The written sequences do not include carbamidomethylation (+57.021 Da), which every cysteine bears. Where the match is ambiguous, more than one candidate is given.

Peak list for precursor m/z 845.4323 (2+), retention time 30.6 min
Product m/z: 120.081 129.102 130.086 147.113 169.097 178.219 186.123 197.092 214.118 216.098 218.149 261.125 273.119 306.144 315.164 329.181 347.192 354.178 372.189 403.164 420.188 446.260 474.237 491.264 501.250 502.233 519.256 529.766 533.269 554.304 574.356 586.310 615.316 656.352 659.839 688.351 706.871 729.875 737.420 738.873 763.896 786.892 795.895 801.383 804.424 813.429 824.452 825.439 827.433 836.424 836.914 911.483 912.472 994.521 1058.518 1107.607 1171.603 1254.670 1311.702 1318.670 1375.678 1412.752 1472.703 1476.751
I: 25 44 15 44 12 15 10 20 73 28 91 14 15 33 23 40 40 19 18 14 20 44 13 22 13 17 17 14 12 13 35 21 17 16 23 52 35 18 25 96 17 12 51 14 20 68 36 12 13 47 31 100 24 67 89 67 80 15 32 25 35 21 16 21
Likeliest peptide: VNTGFLM[+15.9949]SSYKVEAK [almost certain]
PTMs: oxidation on M7; Calculated monoisotopic mass: 1688.8444 Da; Error: +3.4 ppm; Explained intensity: 92%; Bonds covered: 14 of 14; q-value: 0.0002; Observed mass: 1688.850 Da; Residues the ladder does not order: none
Fragment ions: 120.081 = F immonium | 129.102 = y(1)-H2O | 130.086 = y(1)-NH3 | 147.113 = y(1) | 186.123 = a(2) | 197.092 = b(2)-NH3 | 214.118 = b(2) | 216.098 = int. NT | 218.149 = y(2) | 261.125 = int. LM[+15.9949] | 273.119 = int. NTG | 306.144 = int. TGF | 315.164 = b(3) | 329.181 = y(3)-H2O | 347.192 = y(3) | 354.178 = b(4)-H2O | 372.189 = b(4) | 420.188 = int. NTGF | 446.260 = y(4) | 491.264 = a(5) | 501.250 = b(5)-H2O | 502.233 = b(5)-NH3 | 519.256 = b(5) | 529.766 = y(9)++ | 554.304 = y(10)-CH4SO++ | 574.356 = y(5) | 586.310 = y(10)++ | 615.316 = b(6)-NH3 | 656.352 = y(12)-CH4SO++ | 659.839 = y(11)++ | 688.351 = y(12)++ | 706.871 = y(13)-CH4SO++ | 729.875 = y(13)-H2O++ | 737.420 = y(6) | 738.873 = y(13)++ | 763.896 = y(14)-CH4SO++ | 786.892 = y(14)-H2O++ | 795.895 = y(14)++ | 813.429 = precursor-CH4SO++ | 824.452 = y(7) | 836.424 = precursor-H2O++ | 836.914 = precursor-NH3++ | 911.483 = y(8) | 912.472 = y(8) M+1 | 994.521 = y(9)-CH4SO | 1058.518 = y(9) | 1107.607 = y(10)-CH4SO | 1171.603 = y(10) | 1254.670 = y(11)-CH4SO | 1311.702 = y(12)-CH4SO | 1318.670 = y(11) | 1412.752 = y(13)-CH4SO | 1472.703 = b(13) | 1476.751 = y(13)

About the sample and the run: The sample: run type: standard; material: synthetic tryptic peptide pool. Fragmentation: HCD; instrument: Orbitrap Fusion ETD. Material: synthetic peptides.